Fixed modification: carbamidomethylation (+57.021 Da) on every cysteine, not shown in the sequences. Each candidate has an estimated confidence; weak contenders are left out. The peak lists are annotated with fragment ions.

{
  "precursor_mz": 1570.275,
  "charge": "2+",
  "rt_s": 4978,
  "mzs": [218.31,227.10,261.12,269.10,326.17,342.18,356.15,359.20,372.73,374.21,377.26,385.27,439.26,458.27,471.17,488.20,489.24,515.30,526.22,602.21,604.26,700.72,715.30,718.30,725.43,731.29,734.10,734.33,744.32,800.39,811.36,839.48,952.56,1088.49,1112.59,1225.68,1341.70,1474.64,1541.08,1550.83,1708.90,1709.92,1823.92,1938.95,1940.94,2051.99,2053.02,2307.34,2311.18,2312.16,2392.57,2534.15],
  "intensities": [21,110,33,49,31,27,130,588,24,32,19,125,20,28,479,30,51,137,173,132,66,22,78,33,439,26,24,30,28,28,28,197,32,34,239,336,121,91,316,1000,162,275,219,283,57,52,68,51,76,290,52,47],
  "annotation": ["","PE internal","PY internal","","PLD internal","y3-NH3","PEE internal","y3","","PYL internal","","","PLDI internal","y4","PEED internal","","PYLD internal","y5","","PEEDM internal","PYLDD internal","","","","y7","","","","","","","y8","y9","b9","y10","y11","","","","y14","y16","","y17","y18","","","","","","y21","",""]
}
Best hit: ILPEEDMPYLDDGTPLDICLNPLGVPSR (99%)
PTMs: only the fixed ones; Elemental formula: C138H219N33O46S2; Bonds covered: 14 of 27; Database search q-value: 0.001; From protein: DNA-directed RNA polymerase subunit beta (rpoB, A0A0B7GX19); Protein positions: 943-970; Residues whose order the peaks leave open: I1-M7, P8-Y9, G13-T14, P15-D17, P22-L23, P26-R28

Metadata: Conditions of this sample: organism: Treponema phagedenis; material: cell pellet. The protease used was trypsin. Measured on Q Exactive.